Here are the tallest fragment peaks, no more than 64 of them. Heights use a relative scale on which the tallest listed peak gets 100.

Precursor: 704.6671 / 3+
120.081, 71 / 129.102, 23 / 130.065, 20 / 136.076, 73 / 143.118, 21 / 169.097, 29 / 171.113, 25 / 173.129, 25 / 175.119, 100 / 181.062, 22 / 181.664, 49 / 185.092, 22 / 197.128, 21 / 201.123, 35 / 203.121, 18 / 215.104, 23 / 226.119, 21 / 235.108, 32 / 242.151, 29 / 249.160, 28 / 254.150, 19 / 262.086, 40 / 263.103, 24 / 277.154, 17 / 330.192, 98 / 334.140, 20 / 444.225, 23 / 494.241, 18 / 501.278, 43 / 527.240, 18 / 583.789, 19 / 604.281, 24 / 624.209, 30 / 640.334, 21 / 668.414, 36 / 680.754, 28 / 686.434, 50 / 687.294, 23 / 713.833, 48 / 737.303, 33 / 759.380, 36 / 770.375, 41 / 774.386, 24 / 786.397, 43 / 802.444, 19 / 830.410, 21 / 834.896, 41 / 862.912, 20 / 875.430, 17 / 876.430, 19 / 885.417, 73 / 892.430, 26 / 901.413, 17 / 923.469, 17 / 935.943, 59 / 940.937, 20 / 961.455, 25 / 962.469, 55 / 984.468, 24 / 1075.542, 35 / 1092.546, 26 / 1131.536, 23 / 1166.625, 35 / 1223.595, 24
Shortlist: {"GSPTTELYFENC[+57.0215]RIPGDR": 0.90}
Mods: carbamidomethylation on C12
Theoretical neutral mass: 2110.9742 Da
Cleavages seen: 8 of 17
From protein: Probable acyl-CoA dehydrogenase FadE25 (fadE25, P9WQG1)
Location: 215-232
Order not shown by the fragments: G1-S2, T5-E6, Y8-E10, N11-I14, P15-D17
Fragment ions:
  175.119 y1
  444.225 y4
  494.241 y8^2+
  713.833 y11^2+
  770.375 y12^2+
  885.417 y14^2+
  935.943 y15^2+
  984.468 y16^2+
  834.896 b14^2+
  120.081 imm(F)
  136.076 imm(Y)

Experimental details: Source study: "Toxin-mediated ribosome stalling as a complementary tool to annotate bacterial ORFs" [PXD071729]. Sample: Mycobacterium tuberculosis H37Rv. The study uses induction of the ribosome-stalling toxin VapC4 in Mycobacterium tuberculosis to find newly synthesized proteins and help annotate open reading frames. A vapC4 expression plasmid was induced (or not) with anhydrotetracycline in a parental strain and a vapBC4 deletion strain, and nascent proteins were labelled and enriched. Proteolysis: trypsin. Measured on Orbitrap Eclipse.